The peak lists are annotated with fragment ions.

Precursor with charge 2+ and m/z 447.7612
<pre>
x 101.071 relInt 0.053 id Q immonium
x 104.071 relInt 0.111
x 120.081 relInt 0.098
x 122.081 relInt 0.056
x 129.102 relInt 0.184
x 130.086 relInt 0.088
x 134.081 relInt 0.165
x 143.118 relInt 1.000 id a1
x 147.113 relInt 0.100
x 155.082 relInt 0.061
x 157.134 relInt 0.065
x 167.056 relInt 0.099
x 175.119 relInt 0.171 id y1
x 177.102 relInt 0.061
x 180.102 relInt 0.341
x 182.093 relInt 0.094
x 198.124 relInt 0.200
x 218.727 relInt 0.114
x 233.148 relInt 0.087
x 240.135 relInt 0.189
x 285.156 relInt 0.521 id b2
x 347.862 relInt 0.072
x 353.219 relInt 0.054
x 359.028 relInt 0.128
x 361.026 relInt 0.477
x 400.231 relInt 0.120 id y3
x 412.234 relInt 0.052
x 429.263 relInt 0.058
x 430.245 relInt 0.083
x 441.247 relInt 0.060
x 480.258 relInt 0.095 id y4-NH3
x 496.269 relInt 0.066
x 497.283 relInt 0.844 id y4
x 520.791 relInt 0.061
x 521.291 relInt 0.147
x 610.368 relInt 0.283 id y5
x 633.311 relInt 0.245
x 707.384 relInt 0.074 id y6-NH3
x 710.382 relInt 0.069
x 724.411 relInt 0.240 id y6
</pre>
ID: [Carbamidomethyl]-INIPPQR (0.85)
Formula: C39H67N13O11; Calculated monoisotopic mass: 893.5083 Da; Mass error: -0.5 ppm; Intensity explained: 48%; Backbone bonds with an ion: 5 of 6; Protein: Ras GTPase-activating protein-binding protein 1 (G3BP1, Q13283); Position in protein: 308-314; Taxon: Homo sapiens; Residues whose order the peaks leave open: P5-Q6

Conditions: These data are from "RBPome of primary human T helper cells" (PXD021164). Organism: Homo sapiens. Sample details: material: CD4+ T helper cells (TH0 culture); treatment: UV crosslinking; extract: oligo-dT RNA interactome capture eluate, RNase treated. Enzymatic digestion was performed using trypsin. Instrument and fragmentation method: Q Exactive HF, HCD.